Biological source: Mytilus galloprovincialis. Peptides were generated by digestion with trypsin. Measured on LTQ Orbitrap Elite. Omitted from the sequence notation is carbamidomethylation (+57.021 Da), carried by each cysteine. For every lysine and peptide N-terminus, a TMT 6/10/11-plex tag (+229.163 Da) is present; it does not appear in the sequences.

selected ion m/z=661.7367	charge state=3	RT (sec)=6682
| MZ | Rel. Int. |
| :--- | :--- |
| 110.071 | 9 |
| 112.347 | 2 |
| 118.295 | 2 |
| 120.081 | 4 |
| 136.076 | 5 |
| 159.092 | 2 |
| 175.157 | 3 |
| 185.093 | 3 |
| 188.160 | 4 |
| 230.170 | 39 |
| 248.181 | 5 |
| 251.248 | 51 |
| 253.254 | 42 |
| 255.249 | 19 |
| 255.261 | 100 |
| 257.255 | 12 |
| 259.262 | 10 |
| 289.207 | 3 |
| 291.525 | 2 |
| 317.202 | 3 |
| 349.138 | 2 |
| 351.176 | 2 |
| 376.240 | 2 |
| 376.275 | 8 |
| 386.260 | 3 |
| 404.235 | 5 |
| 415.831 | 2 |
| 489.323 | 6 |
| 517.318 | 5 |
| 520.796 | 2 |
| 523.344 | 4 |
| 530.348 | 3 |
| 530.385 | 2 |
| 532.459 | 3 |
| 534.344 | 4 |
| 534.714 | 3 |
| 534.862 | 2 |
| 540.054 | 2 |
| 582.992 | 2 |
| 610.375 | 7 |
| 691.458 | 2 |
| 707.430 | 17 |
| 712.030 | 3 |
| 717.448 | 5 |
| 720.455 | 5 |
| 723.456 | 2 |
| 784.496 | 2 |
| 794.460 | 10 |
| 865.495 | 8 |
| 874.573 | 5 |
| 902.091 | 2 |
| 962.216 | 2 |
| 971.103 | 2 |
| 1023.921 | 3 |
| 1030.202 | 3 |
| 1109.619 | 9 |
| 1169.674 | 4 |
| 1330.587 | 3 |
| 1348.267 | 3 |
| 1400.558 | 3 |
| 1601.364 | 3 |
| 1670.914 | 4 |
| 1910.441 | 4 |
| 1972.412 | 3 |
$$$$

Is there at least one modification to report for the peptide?
No modification to report.

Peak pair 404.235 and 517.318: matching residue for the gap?
Gap: 113.083 | Match: leucine or isoleucine (L/I) | Residue mass: 113.084

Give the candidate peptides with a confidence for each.
SSLKPFASPSFK (confident, 99%)

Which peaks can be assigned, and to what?
y1: 376.275
y2: 523.344
y3: 610.375
y4: 707.430
y5: 794.460
y6: 865.495
y8: 1109.619
b1: 317.202
b2: 404.235
b3: 517.318
b4: 874.573
a1: 289.207
a2: 376.240
a3: 489.323
immonium F: 120.081
cleaved tag: 230.170

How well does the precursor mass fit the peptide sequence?
A theoretical m/z of 661.7343 puts the error at +3.7 ppm.

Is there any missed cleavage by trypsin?
Zero.

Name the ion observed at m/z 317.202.
m/z 317.202 is assigned as b1, that is, the first residue (S), charge 1+.

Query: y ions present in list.
y1, y2, y3, y4, y5, y6 and y8.